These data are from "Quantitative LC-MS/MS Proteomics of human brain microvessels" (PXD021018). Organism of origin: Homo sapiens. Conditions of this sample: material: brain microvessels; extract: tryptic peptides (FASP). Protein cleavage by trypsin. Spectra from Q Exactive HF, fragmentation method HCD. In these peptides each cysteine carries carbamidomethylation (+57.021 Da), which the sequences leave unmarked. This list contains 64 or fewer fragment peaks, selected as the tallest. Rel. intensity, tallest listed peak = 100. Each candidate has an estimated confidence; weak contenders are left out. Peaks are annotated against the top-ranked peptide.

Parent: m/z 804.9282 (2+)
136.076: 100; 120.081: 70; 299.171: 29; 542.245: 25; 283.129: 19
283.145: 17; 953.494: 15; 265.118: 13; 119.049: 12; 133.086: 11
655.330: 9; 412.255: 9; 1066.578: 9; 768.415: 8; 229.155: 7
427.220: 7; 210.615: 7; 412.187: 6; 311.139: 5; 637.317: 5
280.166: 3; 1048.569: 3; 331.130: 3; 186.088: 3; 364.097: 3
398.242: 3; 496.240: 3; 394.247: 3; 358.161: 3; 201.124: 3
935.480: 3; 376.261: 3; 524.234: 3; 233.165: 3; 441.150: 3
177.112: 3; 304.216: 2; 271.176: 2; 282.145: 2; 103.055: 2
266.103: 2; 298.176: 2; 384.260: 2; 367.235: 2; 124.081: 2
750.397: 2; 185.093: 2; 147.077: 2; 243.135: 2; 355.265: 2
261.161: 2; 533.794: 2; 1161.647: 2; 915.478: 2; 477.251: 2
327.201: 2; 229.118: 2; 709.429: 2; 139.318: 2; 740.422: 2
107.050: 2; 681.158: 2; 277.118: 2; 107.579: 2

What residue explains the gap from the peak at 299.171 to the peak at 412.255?
With a residue mass of 113.084, leucine or isoleucine (L/I) matches the gap of 113.084.

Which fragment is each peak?
y(2) +YT (283.129), b(2) +QG (186.088), b(3) +L (299.171), b(4) +L (412.255), b(7) +PSL (709.429), b(9) +ED (953.494), b(10) +L (1066.578), y(2)-18 (265.118), y(3)-18 (412.187), b(3)-17 (282.145), b(4)-18 (394.247), b(9)-18 (935.480), b(10)-18 (1048.569), b(11)-18 (1161.647), a(3) (271.176), a(4) (384.260), int PS (185.093), int SL (201.124), int DL (229.118), int LF-28 (233.165), int LE (243.135), int LF (261.161), int LPS-18 (280.166), int FY-28 (283.145), int LPS (298.176), int FY (311.139), int LED (358.161), int PSLE (427.220), int PSLED (542.245), int PSLEDL (655.330), immonium F (120.081), immonium Y (136.076)

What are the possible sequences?
QGLLPSLEDLLFYT, 99%

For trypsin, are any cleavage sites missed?
The peptide contains none.

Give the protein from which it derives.
Glutaminase kidney isoform, mitochondrial (GLS, O94925), residues 133 to 146.

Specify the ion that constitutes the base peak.
The ion at m/z 136.076 is immonium Y, corresponding to the immonium ion of tyrosine.

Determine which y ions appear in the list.
y2.